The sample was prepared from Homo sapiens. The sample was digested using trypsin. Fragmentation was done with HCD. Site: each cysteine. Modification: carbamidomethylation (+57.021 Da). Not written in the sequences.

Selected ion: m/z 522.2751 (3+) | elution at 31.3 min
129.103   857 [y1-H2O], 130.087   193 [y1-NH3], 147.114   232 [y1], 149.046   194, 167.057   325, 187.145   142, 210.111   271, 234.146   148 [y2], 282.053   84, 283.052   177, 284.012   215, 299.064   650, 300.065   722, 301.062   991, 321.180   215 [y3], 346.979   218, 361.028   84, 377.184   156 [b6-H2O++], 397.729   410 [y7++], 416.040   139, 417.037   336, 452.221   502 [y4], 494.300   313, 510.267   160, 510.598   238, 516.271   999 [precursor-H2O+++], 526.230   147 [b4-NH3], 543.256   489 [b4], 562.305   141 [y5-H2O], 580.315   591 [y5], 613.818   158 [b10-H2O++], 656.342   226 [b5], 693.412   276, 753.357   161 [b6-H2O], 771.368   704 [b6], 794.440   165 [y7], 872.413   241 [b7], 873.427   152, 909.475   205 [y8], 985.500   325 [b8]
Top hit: QREEIDTLKMSSK
How sure: 99%
Modifications: none; Matched intensity: 56%; Bonds covered: 9 of 12; Organism: Homo sapiens; Measured neutral mass: 1563.803 Da